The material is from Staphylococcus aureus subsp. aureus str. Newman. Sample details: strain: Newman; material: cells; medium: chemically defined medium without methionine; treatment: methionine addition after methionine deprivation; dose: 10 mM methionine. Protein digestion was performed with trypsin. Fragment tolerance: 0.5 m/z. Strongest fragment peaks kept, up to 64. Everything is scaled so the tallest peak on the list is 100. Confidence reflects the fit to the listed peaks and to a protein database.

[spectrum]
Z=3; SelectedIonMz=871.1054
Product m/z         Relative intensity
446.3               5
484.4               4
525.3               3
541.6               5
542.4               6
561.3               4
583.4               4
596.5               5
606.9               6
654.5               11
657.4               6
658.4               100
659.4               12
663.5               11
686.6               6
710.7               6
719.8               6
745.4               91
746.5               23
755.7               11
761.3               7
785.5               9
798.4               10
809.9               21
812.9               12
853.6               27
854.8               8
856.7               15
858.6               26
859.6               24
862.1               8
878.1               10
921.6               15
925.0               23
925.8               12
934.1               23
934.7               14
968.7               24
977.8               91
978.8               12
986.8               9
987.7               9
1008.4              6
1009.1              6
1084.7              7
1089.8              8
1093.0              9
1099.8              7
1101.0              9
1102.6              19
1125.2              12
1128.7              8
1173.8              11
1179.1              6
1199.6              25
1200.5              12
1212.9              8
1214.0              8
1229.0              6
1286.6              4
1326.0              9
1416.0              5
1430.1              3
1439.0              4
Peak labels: 446.3 = y3 | 561.3 = y4 | 583.4 = b5 | 606.9 = b11++ | 654.5 = b12-H2O++ | 658.4 = y5 | 659.4 = y5 M+1 | 663.5 = b12++ | 745.4 = y6 | 746.5 = y6 M+1 | 755.7 = b14++ | 785.5 = a7 | 858.6 = y7 | 934.1 = b17++ | 968.7 = b18-H2O++ | 977.8 = b18++ | 987.7 = y8 | 1099.8 = b10 | 1102.6 = y9 | 1125.2 = b21-H2O++ | 1173.8 = y10 | 1286.6 = y11 | 1439.0 = b13
Top candidate: IEFGK[+8.0142]TETGQILLADEISPDTC[+57.0215]R[+10.0083] [0.99]
Calculated monoisotopic mass: 2610.2966 Da; Protein: Phosphoribosylaminoimidazole-succinocarboxamide synthase (purC, A6QFS5); Residues: 175-197; Species: Staphylococcus aureus; Order not fixed by the main ion series: I1-K5, T6-Q10, T21-R23